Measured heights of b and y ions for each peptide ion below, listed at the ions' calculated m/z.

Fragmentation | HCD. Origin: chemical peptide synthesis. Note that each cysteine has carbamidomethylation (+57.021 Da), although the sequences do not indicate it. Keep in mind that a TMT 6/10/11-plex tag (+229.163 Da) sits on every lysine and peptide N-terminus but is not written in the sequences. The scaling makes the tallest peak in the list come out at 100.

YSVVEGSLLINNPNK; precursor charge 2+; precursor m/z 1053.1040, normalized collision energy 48
376.276 31 y1
393.234 60 b1
480.266 100 b2
490.319 6 y2
579.334 54 b3
587.371 33 y3
678.402 30 b4
701.414 5 y4
807.445 21 b5
864.466 23 b6
951.498 22 b7
1064.583 7 b8

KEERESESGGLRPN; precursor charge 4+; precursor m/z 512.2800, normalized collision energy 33
133.061 6 y1
230.114 100 y2
294.218 19 b1^2+
334.543 25 b4^3+
358.739 56 b2^2+
377.557 25 b5^3+
386.215 19 y3
406.568 19 b6^3+
423.260 25 b3^2+
449.582 81 b7^3+
478.593 31 b8^3+
497.600 25 b9^3+
499.299 19 y4
516.607 100 b10^3+
554.302 50 b11^3+
556.320 25 y5
606.335 31 b12^3+
613.342 69 y6
665.821 44 y12^2+
673.869 12 b7^2+
700.374 69 y7
730.342 12 y13^2+
774.407 31 b10^2+
829.416 12 y8
830.949 19 b11^2+

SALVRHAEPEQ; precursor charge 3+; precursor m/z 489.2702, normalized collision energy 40
147.076 42 y1
373.172 6 y3
378.750 32 b5^2+
388.239 10 b2
447.280 41 b6^2+
482.798 41 b7^2+
501.323 16 b3
547.319 100 b8^2+
595.846 17 b9^2+
600.392 13 b4
660.367 15 b10^2+
756.493 7 b5

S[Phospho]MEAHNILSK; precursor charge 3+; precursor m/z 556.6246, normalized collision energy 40
376.276 48 y1
397.169 8 b1
433.177 59 b5^2+
463.308 99 y2
470.793 3 y6^2+
490.199 62 b6^2+
546.741 5 b7^2+
576.392 100 y3
657.252 33 b3
689.476 27 y4
728.289 49 b4
803.519 19 y5
865.348 4 b5

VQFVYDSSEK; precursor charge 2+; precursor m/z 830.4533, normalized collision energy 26
329.239 64 b1
376.276 35 y1
457.297 43 b2
505.318 10 y2
592.350 11 y3
604.366 33 b3
679.382 100 y4
703.434 49 b4
794.409 27 y5
866.497 17 b5
957.473 56 y6
981.524 89 b6
1056.541 31 y7
1068.556 7 b7
1155.588 6 b8
1203.609 31 y8
1284.631 20 b9
1331.668 59 y9

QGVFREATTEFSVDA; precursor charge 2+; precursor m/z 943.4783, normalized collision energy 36
205.082 21 y2
304.150 3 y3
358.229 27 b1
415.250 11 b2
509.288 6 b7^2+
514.319 19 b3
559.811 6 b8^2+
610.335 12 b9^2+
674.857 100 b10^2+
748.391 57 b11^2+
791.907 75 b12^2+
817.488 2 b5
841.441 12 b13^2+
898.954 65 b14^2+
946.531 3 b6
1017.568 2 b7
1118.616 3 b8
1219.663 2 b9
1225.570 2 y11
1348.706 15 b10
1372.638 2 y12
1495.774 3 b11
1528.728 7 y14
1582.806 4 b12